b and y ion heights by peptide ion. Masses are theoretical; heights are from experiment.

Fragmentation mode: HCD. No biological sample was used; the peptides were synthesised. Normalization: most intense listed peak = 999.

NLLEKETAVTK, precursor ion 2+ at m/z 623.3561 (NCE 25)
147.11 [230] y_1
228.13 [798] b_2
248.16 [560] y_2
341.22 [505] b_3
347.23 [99] y_3
388.73 [29] y_7++
418.27 [70] y_4
450.25 [24] b_8++
453.25 [22] y_8++
470.26 [172] b_4
499.78 [17] b_9++
509.79 [999] y_9++
519.31 [145] y_5
550.30 [54] b_10++
566.33 [365] y_10++
598.36 [26] b_5
648.36 [340] y_6
727.40 [93] b_6
776.45 [507] y_7
828.45 [60] b_7
899.48 [142] b_8
905.49 [851] y_8
998.55 [322] b_9
1018.58 [861] y_9
1099.60 [113] b_10
1131.66 [13] y_10

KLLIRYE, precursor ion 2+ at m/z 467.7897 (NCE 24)
148.06 [60] y_1
242.19 [155] b_2
311.12 [29] y_2
312.73 [11] b_5++
347.20 [13] y_5++
355.27 [74] b_3
394.26 [38] b_6++
467.22 [93] y_3
580.31 [249] y_4
624.46 [19] b_5
693.39 [999] y_5
787.52 [5] b_6
806.48 [794] y_6

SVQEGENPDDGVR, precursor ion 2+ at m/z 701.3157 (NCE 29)
175.12 [120] y_1
187.11 [321] b_2
274.19 [11] y_2
315.17 [281] b_3
329.66 [50] y_6++
331.21 [479] y_3
386.68 [42] y_7++
444.21 [72] b_4
446.24 [243] y_4
501.23 [26] b_5
544.24 [11] y_10++
561.26 [46] y_5
608.27 [155] y_11++
630.27 [29] b_6
658.32 [999] y_6
744.32 [11] b_7
772.36 [521] y_7
901.40 [172] y_8
958.42 [938] y_9
1071.42 [8] b_10
1087.47 [735] y_10
1215.52 [217] y_11

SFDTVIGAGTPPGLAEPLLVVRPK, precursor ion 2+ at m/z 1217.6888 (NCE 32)
235.11 [90] b_2
244.17 [15] y_2
350.13 [131] b_3
400.27 [51] y_3
451.18 [291] b_4
499.34 [56] y_4
550.25 [202] b_5
598.40 [77] y_5
663.33 [51] b_6
694.93 [58] y_13++
711.49 [45] y_6
720.36 [31] b_7
743.46 [701] y_14++
791.39 [47] b_8
793.99 [12] y_15++
848.41 [36] b_9
921.62 [316] y_8
943.07 [15] y_19++
949.46 [28] b_10
1050.67 [67] y_9
1121.70 [87] y_10
1234.79 [30] y_11
1291.81 [76] y_12
1388.86 [161] y_13
1485.92 [999] y_14
1586.96 [67] y_15
1643.98 [236] y_16
1715.02 [58] y_17
1772.04 [181] y_18
1885.13 [63] y_19

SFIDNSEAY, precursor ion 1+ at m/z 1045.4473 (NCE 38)
182.08 [174] y_1
235.11 [999] b_2
253.12 [99] y_2
348.19 [107] b_3
463.22 [121] b_4
469.19 [16] y_4
577.26 [28] b_5
583.24 [21] y_5
664.29 [27] b_6

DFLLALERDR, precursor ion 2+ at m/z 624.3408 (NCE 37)
175.12 [747] y_1
263.10 [887] b_2
290.15 [49] y_2
376.19 [415] b_3
436.75 [136] y_7++
489.27 [45] b_4
493.29 [284] y_8++
566.83 [999] y_9++
688.37 [54] y_5
759.41 [152] y_6
872.49 [57] y_7
958.54 [57] b_8
985.58 [51] y_8
1073.56 [243] b_9

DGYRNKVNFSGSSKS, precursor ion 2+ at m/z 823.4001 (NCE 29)
234.14 [177] y_2
321.18 [290] y_3
408.21 [124] y_4
465.23 [169] y_5
552.26 [130] y_6
706.83 [130] b_13++
734.36 [135] b_6
765.89 [756] y_14++
770.88 [999] b_14++
833.43 [189] b_7

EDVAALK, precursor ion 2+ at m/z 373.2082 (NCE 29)
147.11 [559] y_1
245.08 [87] b_2
251.17 [37] y_5++
260.20 [464] y_2
331.23 [529] y_3
344.15 [14] b_3
402.27 [999] y_4
501.34 [248] y_5
616.37 [99] y_6

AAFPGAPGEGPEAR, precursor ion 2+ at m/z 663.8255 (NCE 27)
143.08 [11] b_2
175.12 [6] y_1
246.16 [22] y_2
290.15 [41] b_3
387.20 [6] b_4
406.70 [59] y_8++
442.22 [26] y_9++
444.22 [15] b_5
470.73 [3] y_10++
472.25 [7] y_4
515.26 [104] b_6
519.25 [999] y_11++
529.27 [39] y_5
592.79 [260] y_12++
612.31 [2] b_7
658.32 [6] y_6
715.34 [17] y_7
798.38 [3] b_9
812.39 [400] y_8
883.43 [27] y_9
940.45 [67] y_10
1037.50 [224] y_11

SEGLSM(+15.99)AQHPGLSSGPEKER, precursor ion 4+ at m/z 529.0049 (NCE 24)
175.12 [8] y_1
217.08 [266] b_2
274.10 [97] b_3
329.68 [7] y_5++
358.19 [8] y_6++
386.20 [23] y_11+++
387.19 [23] b_4
401.71 [6] y_7++
431.89 [11] y_12+++
432.26 [4] y_3
445.22 [11] y_8++
474.58 [9] y_13+++
498.25 [20] y_14+++
547.27 [55] y_15+++
576.28 [516] y_16+++
578.80 [67] y_11++
613.97 [79] y_17+++
632.98 [999] y_18+++
647.33 [45] y_12++
658.35 [12] y_5
675.99 [12] y_19+++
711.36 [20] y_13++
715.37 [6] y_6
746.88 [58] y_14++
802.41 [4] y_7
820.40 [23] y_15++
863.91 [83] y_16++
889.44 [7] y_8
1156.60 [4] y_11

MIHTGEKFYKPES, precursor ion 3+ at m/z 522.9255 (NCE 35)
106.05 [46] y_1
235.09 [56] y_2
245.13 [31] b_2
332.15 [999] y_3
382.19 [230] b_3
385.69 [26] y_6++
399.20 [12] b_7++
449.74 [31] y_7++
460.24 [219] y_4
472.74 [11] b_8++
483.24 [46] b_4
514.26 [5] y_8++
540.26 [44] b_5
542.77 [28] y_9++
554.27 [29] b_9++
593.29 [83] y_10++
618.32 [17] b_10++
623.30 [164] y_5
661.82 [134] y_11++
669.30 [78] b_6
718.36 [24] y_12++
770.37 [81] y_6
797.40 [32] b_7
898.47 [28] y_7
944.47 [11] b_8
1084.53 [32] y_9
1107.53 [7] b_9
1185.58 [33] y_10